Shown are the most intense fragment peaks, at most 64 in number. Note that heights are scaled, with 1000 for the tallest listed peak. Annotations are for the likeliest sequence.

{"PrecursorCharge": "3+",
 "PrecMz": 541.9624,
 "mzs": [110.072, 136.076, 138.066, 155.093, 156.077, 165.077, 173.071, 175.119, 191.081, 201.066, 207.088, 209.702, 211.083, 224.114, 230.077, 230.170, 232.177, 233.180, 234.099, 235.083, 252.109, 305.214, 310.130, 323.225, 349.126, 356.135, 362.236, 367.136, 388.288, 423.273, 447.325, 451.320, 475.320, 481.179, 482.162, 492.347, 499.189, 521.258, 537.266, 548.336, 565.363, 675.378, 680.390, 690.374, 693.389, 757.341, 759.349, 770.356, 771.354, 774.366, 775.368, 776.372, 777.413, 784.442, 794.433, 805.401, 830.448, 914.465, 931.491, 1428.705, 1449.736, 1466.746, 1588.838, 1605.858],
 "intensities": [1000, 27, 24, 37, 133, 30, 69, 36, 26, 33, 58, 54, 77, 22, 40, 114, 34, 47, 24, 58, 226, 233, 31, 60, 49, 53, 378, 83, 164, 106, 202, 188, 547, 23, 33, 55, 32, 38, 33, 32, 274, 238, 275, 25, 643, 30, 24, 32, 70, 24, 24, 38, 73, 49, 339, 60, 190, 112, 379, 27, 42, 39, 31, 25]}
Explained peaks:
m/z 451.320: y1
m/z 565.363: y2
m/z 680.390: y3
m/z 794.433: y4
m/z 931.491: y5
m/z 362.236: b1
m/z 475.320: b2
m/z 693.389: b3
m/z 830.448: b4
m/z 548.336: y2-NH3
m/z 777.413: y4-NH3
m/z 914.465: y5-NH3
m/z 675.378: b3-H2O
m/z 521.258: b6-H2O 2+
m/z 447.325: a2
m/z 224.114: int. HN-CO
m/z 230.077: int. ND
m/z 252.109: int. HN
m/z 356.135: int. W[Dioxidation]H
m/z 367.136: int. HND
m/z 481.179: int. HNDN
m/z 110.072: imm. H
m/z 305.214: cleaved tag
Match: [TMTpro]-GIW[Dioxidation]HNDNK[TMTpro]
Match confidence: probable, 90%
Modified residues: a TMTpro tag on the N-terminus, dioxidation on W3 and a TMTpro tag on K8
Formula: C59[13C]14H112N16[15N]4O21
Calculated mass: 1622.8662 Da
Mass error: -0.5 ppm
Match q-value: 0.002
Species: Python bivittatus
Precursor neutral mass: 1622.865 Da
Residues the ladder does not order: none

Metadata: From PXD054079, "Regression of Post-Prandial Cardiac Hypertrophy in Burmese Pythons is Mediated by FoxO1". The sample is from Python bivittatus. Experimental condition: material: heart ventricle tissue; mixed: pooled feeding timepoints (TMT multiplex). Proteins were cut into peptides with trypsin. Acquisition instrument: Q Exactive HF-X. Fragment peaks have been charge-reduced to 1+ wherever their charge could be determined.